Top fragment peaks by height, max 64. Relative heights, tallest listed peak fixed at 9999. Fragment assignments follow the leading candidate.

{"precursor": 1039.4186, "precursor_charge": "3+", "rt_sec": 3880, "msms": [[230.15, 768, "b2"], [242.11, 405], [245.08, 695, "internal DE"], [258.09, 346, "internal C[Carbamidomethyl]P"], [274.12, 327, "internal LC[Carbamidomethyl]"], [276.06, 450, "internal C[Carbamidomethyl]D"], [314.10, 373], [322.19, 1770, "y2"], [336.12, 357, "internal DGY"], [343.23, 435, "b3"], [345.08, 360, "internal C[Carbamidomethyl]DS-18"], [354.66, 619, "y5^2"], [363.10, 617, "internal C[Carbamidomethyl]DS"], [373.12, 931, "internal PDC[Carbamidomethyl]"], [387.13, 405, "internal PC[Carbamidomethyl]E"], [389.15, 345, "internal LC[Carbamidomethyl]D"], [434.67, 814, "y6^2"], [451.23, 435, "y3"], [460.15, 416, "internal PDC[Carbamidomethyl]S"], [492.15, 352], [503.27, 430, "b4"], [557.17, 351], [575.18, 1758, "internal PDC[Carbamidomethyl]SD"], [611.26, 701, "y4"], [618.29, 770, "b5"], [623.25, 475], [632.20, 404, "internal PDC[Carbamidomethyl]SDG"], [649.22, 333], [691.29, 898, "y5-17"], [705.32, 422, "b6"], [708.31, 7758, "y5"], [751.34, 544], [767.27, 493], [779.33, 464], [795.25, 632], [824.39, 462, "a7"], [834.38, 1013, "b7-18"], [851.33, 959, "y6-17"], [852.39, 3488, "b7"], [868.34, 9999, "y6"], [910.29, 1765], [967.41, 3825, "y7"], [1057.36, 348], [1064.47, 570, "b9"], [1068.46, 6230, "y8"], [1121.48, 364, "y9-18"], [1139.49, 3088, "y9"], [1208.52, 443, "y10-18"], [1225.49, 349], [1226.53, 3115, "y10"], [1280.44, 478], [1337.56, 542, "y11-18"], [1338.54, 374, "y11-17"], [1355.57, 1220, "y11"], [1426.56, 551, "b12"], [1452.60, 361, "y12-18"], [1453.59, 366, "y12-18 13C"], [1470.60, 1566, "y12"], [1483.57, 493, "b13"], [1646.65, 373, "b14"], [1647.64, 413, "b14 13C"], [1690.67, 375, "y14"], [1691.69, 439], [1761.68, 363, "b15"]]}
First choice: TKLC[Carbamidomethyl]DSFPDC[Carbamidomethyl]SDGYDESATVC[Carbamidomethyl]PC[Carbamidomethyl]EFR (confidence 99%)
Elemental formula: C128H190N34O49S4 | Calculated mass: 3115.2304 Da | Precursor error: +1.2 ppm | Explained intensity: 89%

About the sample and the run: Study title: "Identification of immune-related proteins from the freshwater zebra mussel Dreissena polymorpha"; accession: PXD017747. Organism of origin: Dreissena polymorpha. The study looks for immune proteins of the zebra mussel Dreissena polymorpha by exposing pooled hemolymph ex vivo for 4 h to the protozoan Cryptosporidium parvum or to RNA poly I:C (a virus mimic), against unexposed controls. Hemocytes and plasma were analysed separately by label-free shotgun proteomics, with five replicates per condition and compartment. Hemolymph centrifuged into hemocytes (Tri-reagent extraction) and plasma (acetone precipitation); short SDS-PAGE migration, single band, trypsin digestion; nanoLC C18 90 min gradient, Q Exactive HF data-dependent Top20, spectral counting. Digestion was done with trypsin. What were the spectra measured on? Q Exactive HF.